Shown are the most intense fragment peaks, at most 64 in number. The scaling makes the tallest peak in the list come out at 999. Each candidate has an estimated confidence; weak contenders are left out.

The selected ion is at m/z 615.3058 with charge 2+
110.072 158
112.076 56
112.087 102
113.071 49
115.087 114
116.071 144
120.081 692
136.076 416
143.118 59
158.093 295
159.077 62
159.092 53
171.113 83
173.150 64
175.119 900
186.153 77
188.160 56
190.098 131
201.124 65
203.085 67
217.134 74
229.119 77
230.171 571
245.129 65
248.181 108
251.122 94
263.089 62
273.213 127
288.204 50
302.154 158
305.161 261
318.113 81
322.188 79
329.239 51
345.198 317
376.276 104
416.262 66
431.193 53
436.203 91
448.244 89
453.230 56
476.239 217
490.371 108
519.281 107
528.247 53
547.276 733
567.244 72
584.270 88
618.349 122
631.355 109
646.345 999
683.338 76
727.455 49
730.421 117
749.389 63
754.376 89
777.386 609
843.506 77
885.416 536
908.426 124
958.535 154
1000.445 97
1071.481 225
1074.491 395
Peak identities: 175.12 [y1+ +R]; 322.19 [y2+ +F]; 453.23 [y3+ +M]; 584.27 [y4+ +M]; 683.34 [y5+ +V]; 754.38 [y6+ +A]; 885.42 [y7+ +M]; 345.20 [b1+ +[TMT6plex]-D]; 476.24 [b2+ +M]; 547.28 [b3+ +A]; 646.35 [b4+ +V]; 777.39 [b5+ +M]; 908.43 [b6+ +M]; 158.09 [y1-NH3+]; 305.16 [y2-NH3+]; 436.20 [y3-NH3+]; 567.24 [y4-NH3+]; 448.24 [a2+]; 519.28 [a3+]; 618.35 [a4+]; 749.39 [a5+]; 143.12 [int(AV-CO)]; 171.11 [int(AV)]; 203.09 [int(MA)]; 263.09 [int(MM)]; 302.15 [int(MAV)]; 112.09 [imm(R-NH3)]; 120.08 [imm(F)]; 230.17 [tag ion]
Sequence: [TMT6plex]-DMAVMMFR
How sure: confident
Not ruled out: none
Modifications: a TMT 6/10/11-plex tag on the N-terminus
Elemental formula: C50[13C]4H89N12[15N]O13S3
Monoisotopic mass: 1228.5969 Da
Precursor error: +0.1 ppm
Bond coverage: 7 of 7
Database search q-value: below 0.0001
Species: Drosophila melanogaster
Order not shown by the fragments: none

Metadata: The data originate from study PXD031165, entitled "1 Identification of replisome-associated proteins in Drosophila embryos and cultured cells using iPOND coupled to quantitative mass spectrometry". Sample from Drosophila melanogaster. Digest: trypsin. The data were collected using HCD fragmentation.